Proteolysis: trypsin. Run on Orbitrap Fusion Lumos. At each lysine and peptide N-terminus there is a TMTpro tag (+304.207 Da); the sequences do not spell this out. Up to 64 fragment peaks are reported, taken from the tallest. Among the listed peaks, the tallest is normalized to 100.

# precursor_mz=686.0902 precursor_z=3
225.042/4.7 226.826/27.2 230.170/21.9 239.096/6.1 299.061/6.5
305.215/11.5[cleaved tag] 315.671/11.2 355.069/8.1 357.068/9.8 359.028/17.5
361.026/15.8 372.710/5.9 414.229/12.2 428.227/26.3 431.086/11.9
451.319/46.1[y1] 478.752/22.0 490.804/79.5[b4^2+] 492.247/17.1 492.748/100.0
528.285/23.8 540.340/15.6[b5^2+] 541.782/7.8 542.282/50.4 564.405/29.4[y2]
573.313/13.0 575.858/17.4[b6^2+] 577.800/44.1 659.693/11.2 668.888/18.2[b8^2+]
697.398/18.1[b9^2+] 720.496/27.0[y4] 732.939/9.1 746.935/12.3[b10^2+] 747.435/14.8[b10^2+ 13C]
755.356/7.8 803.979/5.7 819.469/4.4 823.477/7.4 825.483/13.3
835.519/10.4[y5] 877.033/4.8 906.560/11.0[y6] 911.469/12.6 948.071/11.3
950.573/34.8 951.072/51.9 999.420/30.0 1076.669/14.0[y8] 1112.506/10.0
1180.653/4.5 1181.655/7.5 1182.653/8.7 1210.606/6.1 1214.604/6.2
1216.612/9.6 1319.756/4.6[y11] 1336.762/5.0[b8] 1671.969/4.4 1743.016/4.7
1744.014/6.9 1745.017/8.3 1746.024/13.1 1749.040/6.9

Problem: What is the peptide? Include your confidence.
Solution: KAGN(+0.98)VAADGVIK
Certainty: 0.98
Other candidates: none in contention